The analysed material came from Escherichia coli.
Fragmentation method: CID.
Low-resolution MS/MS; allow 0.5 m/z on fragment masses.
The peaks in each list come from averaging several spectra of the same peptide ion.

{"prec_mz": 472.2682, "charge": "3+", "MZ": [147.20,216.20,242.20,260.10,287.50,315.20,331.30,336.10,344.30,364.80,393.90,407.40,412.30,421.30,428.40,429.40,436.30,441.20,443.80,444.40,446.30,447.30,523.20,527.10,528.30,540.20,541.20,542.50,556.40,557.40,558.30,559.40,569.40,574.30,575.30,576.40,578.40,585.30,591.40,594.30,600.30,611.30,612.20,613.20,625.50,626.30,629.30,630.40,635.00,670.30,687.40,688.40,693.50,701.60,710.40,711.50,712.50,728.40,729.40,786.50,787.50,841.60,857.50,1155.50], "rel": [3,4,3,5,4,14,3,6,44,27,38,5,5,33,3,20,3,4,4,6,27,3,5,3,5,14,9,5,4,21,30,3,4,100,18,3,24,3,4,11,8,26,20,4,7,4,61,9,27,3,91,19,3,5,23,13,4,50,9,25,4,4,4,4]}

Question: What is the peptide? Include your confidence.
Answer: TNAATVAVIQDALK - firm

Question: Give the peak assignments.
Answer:
- y1, 147.20
- b2, 216.20
- y2-H2O, 242.20
- y2, 260.10
- b7++, 315.20
- y3, 331.30
- y6++, 344.30
- b8++, 364.80
- y7++, 393.90
- b9-H2O++, 412.30
- b9++, 421.30
- y8++, 429.40
- b5-H2O, 441.20
- y4, 446.30
- y4 13C, 447.30
- b6-H2O, 540.20
- b6, 558.30
- b6 13C, 559.40
- b12-H2O++, 569.40
- y5, 574.30
- y5 13C, 575.30
- b12++, 578.40
- y12-H2O++, 591.40
- y12++, 600.30
- b7-H2O, 611.30
- b7, 629.30
- b7 13C, 630.40
- b13++, 635.00
- y6, 687.40
- y6 13C, 688.40
- b8-H2O, 710.40
- b8-H2O 13C, 711.50
- b8, 728.40
- b8 13C, 729.40
- y7, 786.50
- y7 13C, 787.50
- b9, 841.60
- y8, 857.50
- b12, 1155.50

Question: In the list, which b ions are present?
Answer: b2, b6, b7, b8, b9, b12 and b13.

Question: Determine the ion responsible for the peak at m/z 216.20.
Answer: At m/z 216.20 the ion is b2, which denotes the first 2 residues (TN), charge 1+.

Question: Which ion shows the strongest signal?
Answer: Peak m/z 574.30 -> y5: the last 5 residues (QDALK), charge 1+.

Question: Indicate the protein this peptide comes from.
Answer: Gamma-glutamyl phosphate reductase (proA, P07004), residues 151 to 164.